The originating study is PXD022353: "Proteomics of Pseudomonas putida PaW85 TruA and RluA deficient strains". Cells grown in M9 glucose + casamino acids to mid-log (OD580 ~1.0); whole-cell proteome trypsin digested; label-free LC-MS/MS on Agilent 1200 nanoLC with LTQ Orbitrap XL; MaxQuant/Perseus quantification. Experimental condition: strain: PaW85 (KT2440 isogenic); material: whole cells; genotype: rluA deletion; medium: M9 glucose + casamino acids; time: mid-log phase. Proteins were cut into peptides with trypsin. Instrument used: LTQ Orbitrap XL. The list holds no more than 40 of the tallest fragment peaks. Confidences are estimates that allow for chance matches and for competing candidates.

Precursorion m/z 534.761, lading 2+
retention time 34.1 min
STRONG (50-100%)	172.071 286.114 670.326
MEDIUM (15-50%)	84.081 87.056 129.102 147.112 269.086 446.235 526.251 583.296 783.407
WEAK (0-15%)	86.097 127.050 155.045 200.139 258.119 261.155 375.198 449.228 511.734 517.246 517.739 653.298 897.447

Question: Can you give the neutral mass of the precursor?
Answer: 1067.507 Da, found by subtracting 1.00728 from the m/z and multiplying the difference by 2.

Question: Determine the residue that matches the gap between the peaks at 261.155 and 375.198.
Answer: The interval measures 114.043 and matches asparagine (N), residue mass 114.043.

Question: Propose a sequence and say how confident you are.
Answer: {"GNNISHANNK": 0.99}

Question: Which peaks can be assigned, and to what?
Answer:
147.112	y1
261.155	y2
375.198	y3
446.235	y4
583.296	y5
670.326	y6
783.407	y7
897.447	y8
449.228	y8++
172.071	b2
286.114	b3
129.102	y1-H2O
653.298	y6-NH3
155.045	b2-NH3
269.086	b3-NH3
258.119	a3
526.251	prec-NH3++
84.081	immonium K-NH3
86.097	immonium L/I
87.056	immonium N

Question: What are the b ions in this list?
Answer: b2 and b3.

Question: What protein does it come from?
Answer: Large ribosomal subunit protein bL28 (rpmB, Q88C99), residues 15 to 24.

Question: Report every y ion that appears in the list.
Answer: y1, y2, y3, y4, y5, y6, y7 and y8.